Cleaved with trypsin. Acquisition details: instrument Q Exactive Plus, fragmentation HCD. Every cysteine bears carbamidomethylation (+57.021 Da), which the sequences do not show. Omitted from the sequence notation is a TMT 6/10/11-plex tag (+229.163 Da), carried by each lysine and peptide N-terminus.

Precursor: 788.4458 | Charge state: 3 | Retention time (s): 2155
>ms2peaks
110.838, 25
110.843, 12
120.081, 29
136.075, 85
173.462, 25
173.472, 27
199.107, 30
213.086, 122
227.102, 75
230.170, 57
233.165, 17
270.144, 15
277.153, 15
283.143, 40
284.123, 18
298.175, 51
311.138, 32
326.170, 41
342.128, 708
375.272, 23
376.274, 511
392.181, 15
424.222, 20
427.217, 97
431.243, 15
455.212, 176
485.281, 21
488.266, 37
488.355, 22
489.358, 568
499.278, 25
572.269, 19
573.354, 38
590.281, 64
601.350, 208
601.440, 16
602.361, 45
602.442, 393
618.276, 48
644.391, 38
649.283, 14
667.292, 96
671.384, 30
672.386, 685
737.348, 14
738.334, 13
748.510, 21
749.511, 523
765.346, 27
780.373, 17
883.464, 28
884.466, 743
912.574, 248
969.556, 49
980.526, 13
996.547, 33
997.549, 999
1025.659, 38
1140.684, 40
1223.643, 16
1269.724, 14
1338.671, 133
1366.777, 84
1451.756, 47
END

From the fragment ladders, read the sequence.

For the precursor at m/z 788.4458 in charge state 3+, the neutral mass is 2362.316 Da.

y series, C-terminal end first, starting from the mass of water plus a proton (19.018):
y1 376.274: +357.256 = K(+229.16)
y2 489.358: +113.084 = L/I
y3 602.442: +113.084 = L/I
y4 749.511: +147.069 = F
y5 912.574: +163.063 = Y
y6 1025.659: +113.085 = L/I
y7 1140.684: +115.025 = D
y8 1269.724: +129.040 = E
y9 1366.777: +97.053 = P
From the last y ion to the intact peptide (MH+): 996.55 = a gap that this step does not resolve

In the b series, reading runs from the N-terminus and begins at a proton (1.007):
b2 431.243: +430.236 = a gap (could be N + S, after taking off the terminal +229.16, in either order)
b3 488.266: +57.023 = G
b4 601.350: +113.084 = L/I
b5 672.386: +71.036 = A
b7 884.466: +212.080 = a gap (could be D + P, in either order)
b8 997.549: +113.083 = L/I
b10 1223.643: +226.094 = a gap (could be E + P, in either order)
b11 1338.671: +115.028 = D
b12 1451.756: +113.085 = L/I

Putting the steps together: (430.236 Da)GLA(212.080 Da)LPEDLYFLLK. This is not a full sequence. Each L may be isoleucine.

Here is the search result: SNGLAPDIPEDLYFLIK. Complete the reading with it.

430.236 = (+229.16)-SN (calculated 430.238)
212.080 = PD (calculated 212.080)
Total: 2362.319 Da calculated, 2362.316 Da from the precursor.

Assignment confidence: 99%
Annotation:
120.081,F immonium
136.075,Y immonium
199.107,int PE-CO
213.086,int PD
227.102,int PE
230.170,intact tag
277.153,int LY
283.143,int YF-CO
284.123,int APD
311.138,int YF
326.170,int PDI
342.128,int PED
376.274,y1+
392.181,int DLY
424.222,int LYF
431.243,b2+
455.212,int DIPE
488.266,b3+
489.358,y2+
573.354,a4+
601.350,b4+
602.442,y3+
618.276,int PEDLY
644.391,a5+
667.292,int PDIPED
672.386,b5+
749.511,y4+
765.346,int PEDLYF
884.466,b7+
912.574,y5+
969.556,a8+
980.526,b8-NH3+
997.549,b8+
1025.659,y6+
1140.684,y7+
1223.643,b10+
1269.724,y8+
1338.671,b11+
1366.777,y9+
1451.756,b12+